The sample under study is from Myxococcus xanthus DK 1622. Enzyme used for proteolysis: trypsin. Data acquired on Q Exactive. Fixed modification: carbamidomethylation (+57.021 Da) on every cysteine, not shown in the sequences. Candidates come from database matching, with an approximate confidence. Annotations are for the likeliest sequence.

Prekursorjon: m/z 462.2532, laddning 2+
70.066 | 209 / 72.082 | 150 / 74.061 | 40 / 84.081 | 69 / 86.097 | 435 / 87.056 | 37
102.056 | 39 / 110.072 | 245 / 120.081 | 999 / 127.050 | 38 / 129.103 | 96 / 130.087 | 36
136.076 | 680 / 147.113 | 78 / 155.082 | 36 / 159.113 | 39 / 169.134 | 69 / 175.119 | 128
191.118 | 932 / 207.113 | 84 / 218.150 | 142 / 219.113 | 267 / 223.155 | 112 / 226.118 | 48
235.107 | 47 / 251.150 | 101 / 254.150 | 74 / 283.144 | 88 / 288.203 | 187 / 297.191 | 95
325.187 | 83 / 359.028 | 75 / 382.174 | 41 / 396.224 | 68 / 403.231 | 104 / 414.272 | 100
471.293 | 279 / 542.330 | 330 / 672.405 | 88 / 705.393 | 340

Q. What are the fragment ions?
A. imm P (70.07), imm V (72.08), imm K-NH3 (84.08), imm F (120.08), y_1-H2O (129.10), y_1-NH3 (130.09), imm Y (136.08), y_1 (147.11), GP internal (155.08), a_2 (191.12), YA-CO internal (207.11), y_2 (218.15), b_2 (219.11), AGP internal (226.12), YA internal (235.11), GPV internal (254.15), AGPV internal (325.19), b_3 (382.17), y_4 (414.27), y_5 (471.29), y_6 (542.33), y_7 (705.39)

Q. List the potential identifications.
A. AFYAGPVAK, probability 99%

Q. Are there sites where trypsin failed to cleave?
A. It has none.

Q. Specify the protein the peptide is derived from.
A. Glutathione hydrolase proenzyme (ggt, Q1DCI3), residues 243 to 251.

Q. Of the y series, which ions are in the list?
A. y1, y2, y4, y5, y6 and y7.